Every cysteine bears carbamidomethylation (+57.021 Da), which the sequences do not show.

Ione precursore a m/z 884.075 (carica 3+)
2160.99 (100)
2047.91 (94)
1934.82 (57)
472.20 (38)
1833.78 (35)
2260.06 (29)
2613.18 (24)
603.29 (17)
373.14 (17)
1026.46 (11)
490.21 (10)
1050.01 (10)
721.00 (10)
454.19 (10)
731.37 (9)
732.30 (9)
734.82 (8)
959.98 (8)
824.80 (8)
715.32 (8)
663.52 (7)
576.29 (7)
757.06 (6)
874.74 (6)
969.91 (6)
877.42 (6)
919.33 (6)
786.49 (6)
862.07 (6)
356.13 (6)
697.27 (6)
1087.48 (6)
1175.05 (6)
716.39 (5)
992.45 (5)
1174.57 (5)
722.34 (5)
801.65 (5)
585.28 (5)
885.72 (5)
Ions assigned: 2160.99 (y(18)+) | 2047.91 (y(17)+) | 1934.82 (y(16)+) | 472.20 (b(5)-H2O+) | 1833.78 (y(15)+) | 2260.06 (y(19)+) | 603.29 (b(6)+) | 373.14 (b(4)-H2O+) | 490.21 (b(5)+) | 731.37 (y(6)+) | 585.28 (b(6)-H2O+)
Peptide call: DSTSVIITDNM[+15.9949]FCAGYKPDDTKR (fairly confident, 90%)
Theoretical neutral mass: 2649.2051 Da
Intensity explained: 66%
Cleavages seen: 6 of 22
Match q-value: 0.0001
From protein: Prothrombin (f2, A0A6P6PRM9)
Position in protein: 534-556
Order taken from the database: D1-S4, D9-K17, P18-R23

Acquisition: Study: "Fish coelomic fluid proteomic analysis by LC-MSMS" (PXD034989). The digesting enzyme was trypsin. Measurements were performed with timsTOF Pro as the instrument.